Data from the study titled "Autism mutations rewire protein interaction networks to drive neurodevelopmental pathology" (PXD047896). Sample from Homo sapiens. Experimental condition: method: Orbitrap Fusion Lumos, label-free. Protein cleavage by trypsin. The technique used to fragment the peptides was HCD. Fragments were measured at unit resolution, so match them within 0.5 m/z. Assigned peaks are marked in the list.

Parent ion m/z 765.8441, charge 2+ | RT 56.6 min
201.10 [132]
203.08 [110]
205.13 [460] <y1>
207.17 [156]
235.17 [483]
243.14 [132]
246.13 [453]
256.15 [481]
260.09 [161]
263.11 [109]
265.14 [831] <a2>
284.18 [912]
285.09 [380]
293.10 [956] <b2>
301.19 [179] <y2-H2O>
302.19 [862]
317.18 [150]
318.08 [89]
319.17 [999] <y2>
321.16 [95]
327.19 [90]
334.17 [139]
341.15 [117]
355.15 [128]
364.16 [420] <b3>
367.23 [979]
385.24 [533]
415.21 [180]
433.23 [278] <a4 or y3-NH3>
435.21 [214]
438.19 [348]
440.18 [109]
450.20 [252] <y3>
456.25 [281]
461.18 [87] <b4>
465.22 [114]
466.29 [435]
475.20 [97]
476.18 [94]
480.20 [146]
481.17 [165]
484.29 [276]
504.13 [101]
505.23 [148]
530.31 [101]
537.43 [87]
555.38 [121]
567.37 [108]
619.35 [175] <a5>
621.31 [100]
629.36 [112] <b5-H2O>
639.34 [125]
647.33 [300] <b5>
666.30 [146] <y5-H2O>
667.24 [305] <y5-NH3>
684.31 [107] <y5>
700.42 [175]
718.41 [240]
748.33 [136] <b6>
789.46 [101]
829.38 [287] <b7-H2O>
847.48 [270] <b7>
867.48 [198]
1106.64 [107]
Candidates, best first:
  YEAPWTVYAMNW: 99%
PTMs: none | Molecular formula: C74H95N15O19S | Mass error: +5.7 ppm | Matched intensity: 37% | From protein: DDB1- and CUL4-associated factor 7 (DCAF7, P61962) | Taxon: Homo sapiens